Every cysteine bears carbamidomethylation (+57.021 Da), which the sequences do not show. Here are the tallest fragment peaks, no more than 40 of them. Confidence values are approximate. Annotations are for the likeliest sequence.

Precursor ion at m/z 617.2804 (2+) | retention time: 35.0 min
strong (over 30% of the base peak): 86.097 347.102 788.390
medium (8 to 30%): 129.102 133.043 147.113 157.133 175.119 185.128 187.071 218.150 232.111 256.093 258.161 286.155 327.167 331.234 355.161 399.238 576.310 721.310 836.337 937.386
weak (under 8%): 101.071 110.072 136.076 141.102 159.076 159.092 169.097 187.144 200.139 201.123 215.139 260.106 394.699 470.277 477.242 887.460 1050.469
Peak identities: immonium C(cam) at 133.043, a2 at 159.076, y1 at 175.119, b2 at 187.071, b3 at 347.102, y8²⁺ at 394.699, y5 at 477.242, y6 at 576.310, y8 at 788.390, y9 at 887.460
Match: GECVPDVGSTGR [confident, 99%]
Elemental formula: C48H80N16O20S
Precursor mass error: +0.6 ppm
Intensity explained: 38%
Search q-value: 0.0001
From protein: High cysteine membrane protein EGF-like (GL50803_00114991, A8B938)
Residues: 201-212
Species: Giardia intestinalis
Neutral mass: 1232.546 Da
Stretches of unproven order: G1-E2, P5-D6, G8-G11

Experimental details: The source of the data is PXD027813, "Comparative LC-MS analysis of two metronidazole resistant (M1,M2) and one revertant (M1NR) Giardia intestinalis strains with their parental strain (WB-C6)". This sample is of Giardia lamblia ATCC 50803 origin. Conditions of this sample: material: trophozoite cells; medium: TYI-S-33; strain: WB-C6; genotype: parental, metronidazole sensitive. Digest: trypsin. The fragmentation method was HCD, and the measurements were made on Q Exactive Plus.